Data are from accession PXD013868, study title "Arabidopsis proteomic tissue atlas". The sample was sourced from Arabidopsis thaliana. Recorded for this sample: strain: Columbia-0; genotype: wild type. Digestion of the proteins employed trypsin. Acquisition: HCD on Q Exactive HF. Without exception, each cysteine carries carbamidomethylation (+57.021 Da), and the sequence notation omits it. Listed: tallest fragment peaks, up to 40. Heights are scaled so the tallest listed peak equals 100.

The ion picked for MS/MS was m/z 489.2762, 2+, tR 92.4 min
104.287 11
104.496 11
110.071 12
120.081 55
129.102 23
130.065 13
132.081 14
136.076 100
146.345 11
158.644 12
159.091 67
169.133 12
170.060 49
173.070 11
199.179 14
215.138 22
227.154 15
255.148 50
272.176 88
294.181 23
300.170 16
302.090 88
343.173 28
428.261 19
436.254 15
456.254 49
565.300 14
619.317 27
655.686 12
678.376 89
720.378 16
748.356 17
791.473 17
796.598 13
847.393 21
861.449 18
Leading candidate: WILEAAFK
Posterior probability: 0.99
Formula: C49H72N10O11; Error: -0.4 ppm; Share of listed intensity explained: 38%; Bond coverage: 5 of 7; Neutral mass: 976.538 Da; Order taken from the database: F7-K8
Fragment ions: y2+ +FK at 294.181, y4+ +AA at 436.254, y5+ +E at 565.300, y6+ +L at 678.376, y7+ +I at 791.473, b2+ +WI at 300.170, y1-H2O+ at 129.102, a2+ at 272.176, imm. F at 120.081, imm. W at 159.091